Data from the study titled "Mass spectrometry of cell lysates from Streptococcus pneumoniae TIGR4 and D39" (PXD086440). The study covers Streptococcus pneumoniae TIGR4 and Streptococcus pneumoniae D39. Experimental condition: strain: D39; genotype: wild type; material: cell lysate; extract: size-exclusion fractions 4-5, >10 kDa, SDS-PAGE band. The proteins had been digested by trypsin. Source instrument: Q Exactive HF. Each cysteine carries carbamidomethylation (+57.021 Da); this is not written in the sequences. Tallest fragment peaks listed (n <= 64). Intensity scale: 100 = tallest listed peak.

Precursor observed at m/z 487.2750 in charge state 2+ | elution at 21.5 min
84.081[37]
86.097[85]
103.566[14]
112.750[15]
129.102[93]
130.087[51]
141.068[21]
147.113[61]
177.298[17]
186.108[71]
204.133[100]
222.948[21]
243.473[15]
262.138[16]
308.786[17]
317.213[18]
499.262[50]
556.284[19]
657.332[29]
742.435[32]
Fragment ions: 204.133 y2, 129.102 y1-H2O, 86.097 imm. L/I, 147.113 y1, 130.087 y1-NH3, 499.262 b4, 84.081 imm. K-NH3, 657.332 b6, 556.284 b5
Leading candidate: RLNDGTIGK (prob. 99%)
Modified residues: none; Elemental formula: C40H72N14O14; Theoretical neutral mass: 972.5352 Da; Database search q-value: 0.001; Neutral mass: 972.535 Da; Order not fixed by the main ion series: R1-D4